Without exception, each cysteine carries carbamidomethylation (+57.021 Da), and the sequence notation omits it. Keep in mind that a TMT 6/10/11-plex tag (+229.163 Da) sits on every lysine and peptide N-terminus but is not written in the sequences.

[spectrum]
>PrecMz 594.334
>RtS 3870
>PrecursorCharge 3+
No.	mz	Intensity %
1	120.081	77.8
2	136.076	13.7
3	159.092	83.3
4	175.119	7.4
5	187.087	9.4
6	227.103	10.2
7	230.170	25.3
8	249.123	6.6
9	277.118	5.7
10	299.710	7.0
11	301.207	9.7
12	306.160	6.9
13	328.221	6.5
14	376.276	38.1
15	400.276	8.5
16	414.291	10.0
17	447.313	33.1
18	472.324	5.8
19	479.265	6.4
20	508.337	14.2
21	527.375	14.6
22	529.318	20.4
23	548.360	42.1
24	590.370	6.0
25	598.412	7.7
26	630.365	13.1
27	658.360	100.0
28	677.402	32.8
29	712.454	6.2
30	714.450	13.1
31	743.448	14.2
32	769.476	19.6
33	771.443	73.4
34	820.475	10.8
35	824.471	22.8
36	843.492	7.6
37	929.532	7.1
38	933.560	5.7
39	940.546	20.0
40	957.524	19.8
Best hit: AVEEIWFETAK
ID confidence: 99%
Formula: C78[13C]8H131N15[15N]2O23 | Calculated mass: 1779.9813 Da | Protein match: Hydroxylysine kinase (Hykk, Q5U5V2) | Location: 358-368 | Species: Mus musculus | Neutral mass: 1779.980 Da | Order not fixed by the main ion series: none
Fragment matches: b(4) (658.360), immonium W (159.092), immonium F (120.081), b(5) (771.443), y(3) (548.360), y(1) (376.276), y(2) (447.313), y(4) (677.402), tag ion (230.170), y(5) (824.471), b(3) (529.318), b(6) (957.524), a(5) (743.448), a(4) (630.365), b(1) (301.207), b(2) (400.276), a(6) (929.532), internal FE-CO (249.123), internal FE (277.118)

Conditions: The sample analysed here came from Mus musculus. Tissue lysis in RIPA, acetone precipitation, trypsin digestion, TMT11plex labelling, ZIC-HILIC glycopeptide enrichment; Vanquish Neo nanoLC, Orbitrap Exploris 240, DDA stepped HCD. The sample: strain: C57BL/6N; sex: male and female mixed in TMT set. Protein digestion was performed with trypsin. The instrument was Orbitrap Exploris 240, and the fragmentation method was HCD.